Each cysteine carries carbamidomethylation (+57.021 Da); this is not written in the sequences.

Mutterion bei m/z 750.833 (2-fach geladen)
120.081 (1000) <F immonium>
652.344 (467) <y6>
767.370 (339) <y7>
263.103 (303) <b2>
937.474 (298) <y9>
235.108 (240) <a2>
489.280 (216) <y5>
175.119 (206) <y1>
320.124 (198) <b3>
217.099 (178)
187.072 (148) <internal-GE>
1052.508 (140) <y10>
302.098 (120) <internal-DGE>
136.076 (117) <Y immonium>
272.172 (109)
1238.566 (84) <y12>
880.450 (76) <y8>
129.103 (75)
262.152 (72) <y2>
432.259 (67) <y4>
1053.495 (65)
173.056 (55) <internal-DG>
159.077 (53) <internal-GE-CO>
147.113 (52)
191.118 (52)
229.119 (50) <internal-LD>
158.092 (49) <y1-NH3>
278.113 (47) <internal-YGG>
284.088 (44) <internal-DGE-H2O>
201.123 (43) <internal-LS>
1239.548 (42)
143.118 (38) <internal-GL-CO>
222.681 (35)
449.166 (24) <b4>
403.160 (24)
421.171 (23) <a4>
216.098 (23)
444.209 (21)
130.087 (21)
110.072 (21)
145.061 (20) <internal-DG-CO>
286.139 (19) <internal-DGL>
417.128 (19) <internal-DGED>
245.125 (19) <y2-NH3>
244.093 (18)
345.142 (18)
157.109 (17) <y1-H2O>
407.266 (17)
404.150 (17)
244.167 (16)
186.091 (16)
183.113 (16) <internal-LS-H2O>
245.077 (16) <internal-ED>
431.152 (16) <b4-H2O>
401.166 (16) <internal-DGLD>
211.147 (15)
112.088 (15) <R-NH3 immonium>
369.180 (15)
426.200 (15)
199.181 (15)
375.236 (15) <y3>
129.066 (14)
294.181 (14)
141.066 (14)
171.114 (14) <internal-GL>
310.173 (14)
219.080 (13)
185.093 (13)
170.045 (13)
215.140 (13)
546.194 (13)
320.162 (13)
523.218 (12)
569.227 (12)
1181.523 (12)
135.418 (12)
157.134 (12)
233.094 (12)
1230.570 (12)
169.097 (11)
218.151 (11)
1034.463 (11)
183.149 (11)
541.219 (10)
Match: FDGEDGLDYGGLSR
Assignment confidence: high
Lower-ranked matches: none
Chemical formula: C64H93N17O25
Calculated mass: 1499.6529 Da
Share of listed intensity explained: 80%
Backbone bonds with an ion: 12 of 13
Protein: E3 ubiquitin-protein ligase (SMACR_06117, A0A8S8ZZX6)
Taxon: Sordaria macrospora
Precursor neutral mass: 1499.651 Da

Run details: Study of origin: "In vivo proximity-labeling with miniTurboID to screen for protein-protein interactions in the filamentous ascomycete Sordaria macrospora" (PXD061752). The sample was sourced from Sordaria macrospora. Sample conditions: material: mycelium, biotin affinity-enriched proteins; medium: Biomalt maize medium. The sample was digested using trypsin. MS used: Q Exactive HF. Processing: isotope clusters collapsed and converted to charge 1; other peaks left as measured.